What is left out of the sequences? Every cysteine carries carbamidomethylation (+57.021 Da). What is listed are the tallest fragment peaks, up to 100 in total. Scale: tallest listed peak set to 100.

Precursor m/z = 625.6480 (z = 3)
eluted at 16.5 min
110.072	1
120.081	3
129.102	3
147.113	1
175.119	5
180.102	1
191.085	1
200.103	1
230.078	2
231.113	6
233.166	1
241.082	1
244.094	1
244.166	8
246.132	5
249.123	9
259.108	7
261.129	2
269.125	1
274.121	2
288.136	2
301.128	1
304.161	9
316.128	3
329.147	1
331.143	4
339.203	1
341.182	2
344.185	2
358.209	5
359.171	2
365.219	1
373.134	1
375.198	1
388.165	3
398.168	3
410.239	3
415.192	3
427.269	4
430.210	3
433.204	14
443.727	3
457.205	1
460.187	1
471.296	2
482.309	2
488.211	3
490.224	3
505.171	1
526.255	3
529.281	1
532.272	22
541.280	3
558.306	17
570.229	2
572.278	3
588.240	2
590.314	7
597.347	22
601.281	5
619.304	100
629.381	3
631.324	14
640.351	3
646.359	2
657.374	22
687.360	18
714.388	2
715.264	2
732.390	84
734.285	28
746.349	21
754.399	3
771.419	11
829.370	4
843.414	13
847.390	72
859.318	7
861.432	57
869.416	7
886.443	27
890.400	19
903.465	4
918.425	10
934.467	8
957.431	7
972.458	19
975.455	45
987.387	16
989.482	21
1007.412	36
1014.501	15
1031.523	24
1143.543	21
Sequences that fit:
* KVAQMVNDQELSVEER	near certain, 99%
Elemental formula: C77H131N23O29S; Precursor error: +1.0 ppm; Share of listed intensity explained: 52%; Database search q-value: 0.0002; Source protein: 14-3-3 domain-containing protein (PPAR00522_LOCUS3004, A0A7S0YEX3); Residues: 32-47; Order taken from the database: K1-Q4
Identified fragments:
- y_1, 175.119
- internal AQ, 200.103
- internal ND, 230.078
- internal DQ, 244.094
- y_2, 304.161
- internal VND, 329.147
- internal AQM, 331.143
- internal DQE, 373.134
- b_4-NH3, 410.239
- y_3-H2O, 415.192
- b_4, 427.269
- internal VAQM, 430.210
- y_3, 433.204
- b_8²⁺, 443.727
- internal VNDQ, 457.205
- internal MVND, 460.187
- y_4, 532.272
- b_5-NH3, 541.280
- b_5, 558.306
- b_10²⁺, 572.278
- y_5, 619.304
- a_6, 629.381
- b_6-NH3, 640.351
- b_6, 657.374
- y_6, 732.390
- b_7, 771.419
- y_7-H2O, 843.414
- y_7, 861.432
- b_8-NH3, 869.416
- b_8, 886.443
- y_8-NH3, 972.458
- y_8, 989.482
- b_9, 1014.501
- b_10, 1143.543

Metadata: Sample species: Polytomella sp. SAG 198.80. Experimental condition: strain: SAG 198.80; material: cells; medium: HBP medium with butyrate (1 gC/L); time: exponential growth phase. Peptides were produced with trypsin as the protease. Recorded on Q Exactive HF.